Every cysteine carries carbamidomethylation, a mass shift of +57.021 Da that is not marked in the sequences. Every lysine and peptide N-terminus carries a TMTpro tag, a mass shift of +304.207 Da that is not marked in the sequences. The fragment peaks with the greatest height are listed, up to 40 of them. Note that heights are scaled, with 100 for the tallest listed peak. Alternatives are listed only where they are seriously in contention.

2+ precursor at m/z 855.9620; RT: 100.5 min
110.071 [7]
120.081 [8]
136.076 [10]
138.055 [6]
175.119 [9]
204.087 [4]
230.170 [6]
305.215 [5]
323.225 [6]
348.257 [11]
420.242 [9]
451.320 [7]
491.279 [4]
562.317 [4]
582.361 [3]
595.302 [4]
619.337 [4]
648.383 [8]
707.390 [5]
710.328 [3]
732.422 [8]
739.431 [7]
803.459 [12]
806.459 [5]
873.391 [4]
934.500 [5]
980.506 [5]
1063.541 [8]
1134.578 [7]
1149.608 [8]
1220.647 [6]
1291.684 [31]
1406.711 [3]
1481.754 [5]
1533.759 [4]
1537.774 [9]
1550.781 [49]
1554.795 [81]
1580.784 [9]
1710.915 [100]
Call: DAAGIAMEAIAFAR
Match probability: 99%
Not ruled out: none close
Modifications: only the fixed ones
Calculated mass: 1709.9095 Da
Precursor error: -0.0 ppm
Protein: Signal recognition particle receptor subunit alpha (Srpra, Q3KRC3)
Position in protein: 495-508
Taxon: Rattus norvegicus
Neutral mass: 1709.909 Da
Order not shown by the fragments: I10-A13
Assigned peaks:
  1710.915 precursor
  1291.684 y13
  803.459 b6
  420.242 b1
  175.119 y1
  120.081 Imm-F
  1149.608 y11
  732.422 b5
  648.383 y6
  1063.541 b8
  1134.578 b9
  1220.647 y12
  934.500 b7
  305.215 whole tag
  562.317 b3
  491.279 b2
  619.337 b4

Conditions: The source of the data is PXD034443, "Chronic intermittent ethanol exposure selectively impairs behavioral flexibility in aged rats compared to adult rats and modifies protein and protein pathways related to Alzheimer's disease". Species of origin: Rattus norvegicus. For digestion, trypsin was used. Instrument for these spectra: Q Exactive HF.